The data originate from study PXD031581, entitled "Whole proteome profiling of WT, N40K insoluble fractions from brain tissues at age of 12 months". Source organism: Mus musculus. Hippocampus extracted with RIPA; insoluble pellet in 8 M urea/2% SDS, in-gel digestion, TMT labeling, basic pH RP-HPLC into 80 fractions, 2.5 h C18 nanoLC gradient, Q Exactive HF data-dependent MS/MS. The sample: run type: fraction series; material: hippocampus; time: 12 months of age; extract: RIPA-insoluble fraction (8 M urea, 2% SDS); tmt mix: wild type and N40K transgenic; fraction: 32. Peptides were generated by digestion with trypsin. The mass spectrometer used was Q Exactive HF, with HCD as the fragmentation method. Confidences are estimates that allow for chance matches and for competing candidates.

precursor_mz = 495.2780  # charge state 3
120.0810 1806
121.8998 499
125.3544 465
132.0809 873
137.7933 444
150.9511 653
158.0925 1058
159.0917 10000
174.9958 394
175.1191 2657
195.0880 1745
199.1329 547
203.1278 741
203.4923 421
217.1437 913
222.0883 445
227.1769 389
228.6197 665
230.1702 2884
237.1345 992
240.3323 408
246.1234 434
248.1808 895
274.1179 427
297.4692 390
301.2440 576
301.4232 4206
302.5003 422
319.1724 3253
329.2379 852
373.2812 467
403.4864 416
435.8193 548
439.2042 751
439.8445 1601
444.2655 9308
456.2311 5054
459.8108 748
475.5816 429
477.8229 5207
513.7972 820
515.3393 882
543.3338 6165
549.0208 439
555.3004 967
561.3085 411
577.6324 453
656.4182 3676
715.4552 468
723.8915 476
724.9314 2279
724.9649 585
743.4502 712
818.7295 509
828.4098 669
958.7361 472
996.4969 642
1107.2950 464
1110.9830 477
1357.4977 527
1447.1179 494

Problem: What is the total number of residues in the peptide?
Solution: The peptide is 11 residues long.

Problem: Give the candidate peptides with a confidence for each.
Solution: [+229.1629]-VDVLSWVHGSR
ID confidence: very high, 99%

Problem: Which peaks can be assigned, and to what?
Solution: imm W = 159.09, b2 = 444.27, b3 = 543.33, y4 = 456.23, b4 = 656.42, y3 = 319.17, tag ion = 230.17, y1 = 175.12, internal-HG = 195.09, y1-NH3 = 158.09, internal-VH = 237.13, y5 = 555.30, a3 = 515.34, b1 = 329.24, y4-NH3 = 439.20, b5 = 743.45, y7 = 828.41, y4++ = 228.62, a1 = 301.24, a5 = 715.46, internal-SW-CO = 246.12, internal-SW = 274.12